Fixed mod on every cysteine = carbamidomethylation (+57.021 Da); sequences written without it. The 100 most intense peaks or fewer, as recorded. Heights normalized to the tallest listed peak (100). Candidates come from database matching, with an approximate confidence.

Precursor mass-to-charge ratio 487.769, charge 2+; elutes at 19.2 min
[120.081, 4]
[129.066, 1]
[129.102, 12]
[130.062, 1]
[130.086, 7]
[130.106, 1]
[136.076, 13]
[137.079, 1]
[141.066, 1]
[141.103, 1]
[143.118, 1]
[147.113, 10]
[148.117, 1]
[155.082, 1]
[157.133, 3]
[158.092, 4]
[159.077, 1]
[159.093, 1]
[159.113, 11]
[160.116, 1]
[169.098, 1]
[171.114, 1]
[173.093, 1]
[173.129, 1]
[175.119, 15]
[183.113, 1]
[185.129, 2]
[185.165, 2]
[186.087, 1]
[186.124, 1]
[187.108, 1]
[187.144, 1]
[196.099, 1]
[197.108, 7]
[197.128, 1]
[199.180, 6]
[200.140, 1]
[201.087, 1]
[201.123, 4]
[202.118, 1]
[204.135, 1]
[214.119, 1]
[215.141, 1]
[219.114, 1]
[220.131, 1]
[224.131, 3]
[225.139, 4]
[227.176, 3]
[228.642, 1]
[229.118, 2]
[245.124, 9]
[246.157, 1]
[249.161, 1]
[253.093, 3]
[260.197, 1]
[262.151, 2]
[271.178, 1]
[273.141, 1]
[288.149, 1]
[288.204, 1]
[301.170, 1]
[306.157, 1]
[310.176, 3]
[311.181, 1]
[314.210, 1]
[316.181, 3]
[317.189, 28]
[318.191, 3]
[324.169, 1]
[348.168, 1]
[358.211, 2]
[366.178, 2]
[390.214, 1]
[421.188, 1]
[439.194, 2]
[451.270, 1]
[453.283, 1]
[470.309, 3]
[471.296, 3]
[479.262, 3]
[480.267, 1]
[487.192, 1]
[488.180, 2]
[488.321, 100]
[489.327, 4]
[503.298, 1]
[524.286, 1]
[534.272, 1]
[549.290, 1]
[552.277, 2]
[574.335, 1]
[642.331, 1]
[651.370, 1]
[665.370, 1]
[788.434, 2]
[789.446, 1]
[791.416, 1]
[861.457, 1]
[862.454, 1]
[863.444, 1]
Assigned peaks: y1 at 147.113, y2 at 310.176, y5 at 651.370, y6 at 788.434, b2 at 187.108, b3 at 324.169, b4 at 439.194, b5 at 552.277, b6 at 665.370, y1-H2O at 129.102, y1-NH3 at 130.086, y5-H2O 2+ at 317.189, b2-H2O at 169.098, b3-H2O at 306.157, b4-H2O at 421.188, b5-H2O at 534.272, a2 at 159.113, a5 at 524.286, precursor-NH3 2+ at 479.262, int HDL at 366.178, immonium Y at 136.076, y1-H2O M+1 at 130.106, immonium Y M+1 at 137.079, y1 M+1 at 148.117, a2 M+1 at 160.116, y2 M+1 at 311.181
Leading candidate: SVHDLIYK
Confidence: very strong
Modifications: none | Molecular formula: C45H71N11O13 | Calculated monoisotopic mass: 973.5233 Da | Explained intensity: 31% | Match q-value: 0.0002 | Protein match: Large ribosomal subunit protein uL30 (RPL7, Q5ZJ56)

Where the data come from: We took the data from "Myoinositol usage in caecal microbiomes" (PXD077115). The sample analysed here came from Gallus gallus. Experimental condition: material: enrichment culture cell pellet from caecal digesta; treatment: 13C-labelled myo-inositol, 1 mM; dose: 1 mM; time: 8 hour incubation; medium: anaerobic minimal medium, 39 °C. The enzyme used for digestion was trypsin. Acquisition: HCD on Q Exactive HF.